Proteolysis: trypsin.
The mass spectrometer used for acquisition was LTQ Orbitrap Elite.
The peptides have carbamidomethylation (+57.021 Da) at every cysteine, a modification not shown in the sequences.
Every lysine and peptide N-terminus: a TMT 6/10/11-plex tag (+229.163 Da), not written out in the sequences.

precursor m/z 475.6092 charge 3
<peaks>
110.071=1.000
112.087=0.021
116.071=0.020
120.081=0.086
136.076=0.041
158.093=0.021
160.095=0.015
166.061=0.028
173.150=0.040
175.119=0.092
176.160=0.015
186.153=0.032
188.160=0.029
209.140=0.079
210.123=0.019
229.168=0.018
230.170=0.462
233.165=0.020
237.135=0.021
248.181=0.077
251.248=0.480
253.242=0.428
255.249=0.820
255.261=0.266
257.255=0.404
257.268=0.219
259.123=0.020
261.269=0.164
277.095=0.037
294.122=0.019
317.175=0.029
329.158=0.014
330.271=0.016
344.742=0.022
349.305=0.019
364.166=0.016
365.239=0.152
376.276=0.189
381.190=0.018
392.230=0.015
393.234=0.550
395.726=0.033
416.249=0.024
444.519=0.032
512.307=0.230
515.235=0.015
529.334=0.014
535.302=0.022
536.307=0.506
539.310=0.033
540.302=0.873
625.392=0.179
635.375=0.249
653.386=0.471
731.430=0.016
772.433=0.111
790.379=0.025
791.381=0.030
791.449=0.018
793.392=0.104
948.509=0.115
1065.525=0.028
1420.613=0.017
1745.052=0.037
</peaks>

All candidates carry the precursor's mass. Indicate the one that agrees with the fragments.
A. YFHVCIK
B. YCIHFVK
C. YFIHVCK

C (YFIHVCK). Compare the matched b and y ions: 3 for A, 2 for B and 8 for C.

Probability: 99%
What each peak is: 110.071 (Imm-H); 540.302 (b_2); 393.234 (b_1); 536.307 (y_2); 653.386 (b_3); 230.170 (intact tag); 635.375 (y_3); 512.307 (a_2); 376.276 (y_1); 625.392 (a_3); 365.239 (a_1); 772.433 (y_4); 120.081 (Imm-F); 209.140 (internal-HV-28); 136.076 (Imm-Y); 395.726 (b_4^2+); 237.135 (internal-HV)